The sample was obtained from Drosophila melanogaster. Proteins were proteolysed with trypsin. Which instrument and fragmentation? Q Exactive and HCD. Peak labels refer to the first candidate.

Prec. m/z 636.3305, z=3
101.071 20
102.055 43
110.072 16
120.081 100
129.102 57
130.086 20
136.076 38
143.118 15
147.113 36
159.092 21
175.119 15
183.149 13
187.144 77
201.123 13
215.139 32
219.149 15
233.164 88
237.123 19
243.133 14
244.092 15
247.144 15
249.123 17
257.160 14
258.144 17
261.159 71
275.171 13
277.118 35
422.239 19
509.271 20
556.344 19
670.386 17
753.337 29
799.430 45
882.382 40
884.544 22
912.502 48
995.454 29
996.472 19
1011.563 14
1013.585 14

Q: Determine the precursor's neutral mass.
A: A neutral mass of 1905.970 Da follows from (m/z − 1.00728) × 3.

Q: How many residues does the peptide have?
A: A total of 16 residues.

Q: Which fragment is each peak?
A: {"y1": 147.113, "y2": 275.171, "y3": 422.239, "y4": 509.271, "y6": 753.337, "y7": 882.382, "b2": 257.160, "b5": 556.344, "b6": 670.386, "b7": 799.430, "y1-H2O": 129.102, "y1-NH3": 130.086, "y2-NH3": 258.144, "b2-H2O^2+": 120.081, "immonium Q": 101.071, "immonium E": 102.055}

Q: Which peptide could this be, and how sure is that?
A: KQSLVNELLEDESFQK
How sure: confident
Close rivals: n/a

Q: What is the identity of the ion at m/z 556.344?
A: m/z 556.344 is due to b5, that is, the first 5 residues (KQSLV), charge 1+.

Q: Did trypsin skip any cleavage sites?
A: 1, namely after K1.